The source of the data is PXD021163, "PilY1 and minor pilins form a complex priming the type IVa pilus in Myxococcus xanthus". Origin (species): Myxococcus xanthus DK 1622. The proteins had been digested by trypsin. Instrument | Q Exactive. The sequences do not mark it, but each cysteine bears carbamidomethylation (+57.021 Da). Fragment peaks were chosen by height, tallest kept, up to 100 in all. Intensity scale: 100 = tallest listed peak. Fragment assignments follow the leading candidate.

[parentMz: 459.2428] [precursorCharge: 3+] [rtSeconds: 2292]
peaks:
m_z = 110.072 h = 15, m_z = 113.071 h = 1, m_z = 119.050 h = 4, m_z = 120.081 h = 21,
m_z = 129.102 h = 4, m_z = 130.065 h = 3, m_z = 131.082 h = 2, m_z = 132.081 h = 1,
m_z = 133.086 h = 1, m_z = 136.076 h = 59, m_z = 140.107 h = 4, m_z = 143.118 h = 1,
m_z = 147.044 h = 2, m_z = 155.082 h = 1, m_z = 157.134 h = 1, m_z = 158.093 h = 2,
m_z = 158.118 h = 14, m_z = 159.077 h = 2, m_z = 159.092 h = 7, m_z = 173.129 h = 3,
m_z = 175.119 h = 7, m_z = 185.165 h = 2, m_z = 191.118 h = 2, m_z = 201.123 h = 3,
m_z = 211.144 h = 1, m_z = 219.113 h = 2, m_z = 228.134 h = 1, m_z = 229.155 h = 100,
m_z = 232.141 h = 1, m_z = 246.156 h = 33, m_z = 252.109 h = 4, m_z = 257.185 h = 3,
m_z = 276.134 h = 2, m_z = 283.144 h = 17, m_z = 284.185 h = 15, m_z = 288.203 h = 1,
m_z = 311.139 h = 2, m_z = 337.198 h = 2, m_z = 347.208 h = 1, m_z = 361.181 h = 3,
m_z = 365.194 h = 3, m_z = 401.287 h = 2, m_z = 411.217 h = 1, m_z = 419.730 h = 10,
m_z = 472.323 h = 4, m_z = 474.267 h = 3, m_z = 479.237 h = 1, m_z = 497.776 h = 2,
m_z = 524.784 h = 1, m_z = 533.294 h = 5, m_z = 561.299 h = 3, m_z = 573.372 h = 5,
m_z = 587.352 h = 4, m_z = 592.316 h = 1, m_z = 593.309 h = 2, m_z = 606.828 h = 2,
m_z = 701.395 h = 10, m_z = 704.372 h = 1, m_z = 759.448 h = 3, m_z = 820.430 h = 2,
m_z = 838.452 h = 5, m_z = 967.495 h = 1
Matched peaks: 175.119 [y1 +R], 246.156 [y2 +A], 361.181 [y3 +D], 474.267 [y4 +L], 587.352 [y5 +L], 701.395 [y6 +N], 838.452 [y7 +H], 419.730 [y7^2], 497.776 [y9^2 +GV], 533.294 [y10^2 +A], 606.828 [y11^2 +F], 311.139 [b2 +YF], 158.093 [y1-17], 411.217 [y7-17^2], 524.784 [y10-17^2], 283.144 [a2], 191.118 [internal FA-28], 219.113 [internal FA], 228.134 [internal NL], 252.109 [internal HN], 276.134 [internal FAG], 365.194 [internal HNL], 110.072 [immonium H], 120.081 [immonium F], 136.076 [immonium Y]
Best match: YFAGVHNLLDAR
Confidence in the match: 0.99
Error: +1.6 ppm
Measured neutral mass: 1374.707 Da
Residues whose order the peaks leave open: G4-V5